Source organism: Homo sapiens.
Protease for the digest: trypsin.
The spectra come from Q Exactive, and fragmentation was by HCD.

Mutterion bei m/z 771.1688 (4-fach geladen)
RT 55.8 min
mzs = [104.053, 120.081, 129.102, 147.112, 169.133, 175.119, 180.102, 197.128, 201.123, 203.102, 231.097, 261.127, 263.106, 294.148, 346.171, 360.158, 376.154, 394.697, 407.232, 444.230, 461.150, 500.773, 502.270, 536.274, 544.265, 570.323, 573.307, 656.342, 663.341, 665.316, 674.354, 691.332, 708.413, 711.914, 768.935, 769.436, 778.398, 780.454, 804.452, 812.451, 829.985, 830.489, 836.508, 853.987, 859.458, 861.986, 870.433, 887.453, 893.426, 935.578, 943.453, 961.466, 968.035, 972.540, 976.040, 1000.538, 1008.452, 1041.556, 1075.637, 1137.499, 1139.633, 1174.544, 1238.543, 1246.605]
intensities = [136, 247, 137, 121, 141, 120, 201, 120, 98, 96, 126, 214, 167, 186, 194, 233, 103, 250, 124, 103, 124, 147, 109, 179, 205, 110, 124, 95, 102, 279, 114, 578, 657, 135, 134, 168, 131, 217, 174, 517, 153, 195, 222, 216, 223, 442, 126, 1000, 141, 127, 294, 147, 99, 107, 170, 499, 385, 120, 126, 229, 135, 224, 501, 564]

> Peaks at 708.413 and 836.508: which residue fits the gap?
With a residue mass of 128.095, lysine (K) matches the gap of 128.095.

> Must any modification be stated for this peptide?
Yes, carbamidomethylation on C4 and oxidation on M19.

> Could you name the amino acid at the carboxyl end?
Arginine [R].

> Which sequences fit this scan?
RLNC[Carbamidomethyl]FPVLMDIVSNGLLGM[Oxidation]VKPSVHIR - almost certain, 99%

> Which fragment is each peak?
175.119: y1 | 708.413: y6 | 836.508: y7 | 935.578: y8 | 1139.633: y10 | 570.323: y10++ | 711.914: y13++ | 768.935: y14++ | 812.451: y15++ | 861.986: y16++ | 976.040: y18++ | 1041.556: y19++ | 544.265: b4 | 691.332: b5 | 346.171: b5++ | 394.697: b6++ | 887.453: b7 | 444.230: b7++ | 1000.538: b8 | 500.773: b8++ | 1246.605: b10 | 1075.637: y10-CH4SO | 780.454: y15-CH4SO++ | 829.985: y16-CH4SO++ | 870.433: b7-NH3 | 663.341: a5 | 859.458: a7 | 972.540: a8 | 169.133: int. PV-CO | 197.128: int. PV | 360.158: int. LMD | 104.053: imm(M) | 120.081: imm(F) | 769.436: y14++ iso1 | 830.489: y16-CH4SO++ iso1

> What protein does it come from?
ABC-type organic anion transporter ABCA8 (ABCA8, O94911), residues 978 to 1004.